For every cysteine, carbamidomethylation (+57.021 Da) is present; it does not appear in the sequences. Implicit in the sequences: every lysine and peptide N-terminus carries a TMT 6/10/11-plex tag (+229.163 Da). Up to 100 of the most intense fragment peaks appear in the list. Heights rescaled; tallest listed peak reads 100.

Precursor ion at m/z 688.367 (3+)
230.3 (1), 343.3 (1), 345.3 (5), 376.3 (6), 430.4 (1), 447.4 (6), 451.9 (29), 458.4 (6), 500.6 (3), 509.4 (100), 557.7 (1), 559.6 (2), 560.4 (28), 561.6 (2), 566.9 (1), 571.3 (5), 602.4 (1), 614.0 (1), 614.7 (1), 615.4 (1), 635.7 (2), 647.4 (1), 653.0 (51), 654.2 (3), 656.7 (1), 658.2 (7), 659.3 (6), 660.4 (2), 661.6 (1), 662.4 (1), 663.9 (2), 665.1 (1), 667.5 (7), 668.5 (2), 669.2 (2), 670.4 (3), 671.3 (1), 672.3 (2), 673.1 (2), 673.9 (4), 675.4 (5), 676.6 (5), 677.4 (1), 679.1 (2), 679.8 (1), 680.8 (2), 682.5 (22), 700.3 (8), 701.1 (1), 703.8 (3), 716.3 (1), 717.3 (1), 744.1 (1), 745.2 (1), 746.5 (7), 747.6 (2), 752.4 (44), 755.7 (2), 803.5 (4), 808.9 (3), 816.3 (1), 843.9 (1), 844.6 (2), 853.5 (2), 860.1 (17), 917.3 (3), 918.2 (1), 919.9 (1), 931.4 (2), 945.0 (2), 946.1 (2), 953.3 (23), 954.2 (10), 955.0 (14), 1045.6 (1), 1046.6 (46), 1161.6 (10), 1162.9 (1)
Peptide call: DLLECADDRADLAK (very high)
Chemical formula: C81[13C]8H149N21[15N]2O30S | Matched intensity: 59% | Backbone bonds with an ion: 11 of 13 | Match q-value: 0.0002 | Precursor neutral mass: 2062.079 Da | Specificity: one end was not made by the enzyme | Order taken from the database: C5-D7
Matched peaks: {"y1 +K": 376.3, "y2 +A": 447.4, "y3 +L": 560.4, "y4 +D": 675.4, "y5 +A": 746.5, "y6++ +R": 451.9, "y7++ +D": 509.4, "y12++": 803.5, "y13++ +L": 860.1, "b1 +D": 345.3, "b2 +L": 458.4, "b3 +L": 571.3, "b4 +E": 700.3, "b7 +CAD": 1046.6, "b8 +D": 1161.6, "b11++ +RAD": 752.4, "b12++ +L": 808.9, "y3 isotope": 561.6, "b4 isotope": 701.1, "y5 isotope": 747.6}

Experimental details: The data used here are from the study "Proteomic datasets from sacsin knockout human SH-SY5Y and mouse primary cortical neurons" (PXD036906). The origin of the sample is Mus musculus. For digestion, trypsin was used. Fragmentation was done with CID. Fragments were measured at unit resolution, so match them within 0.5 m/z.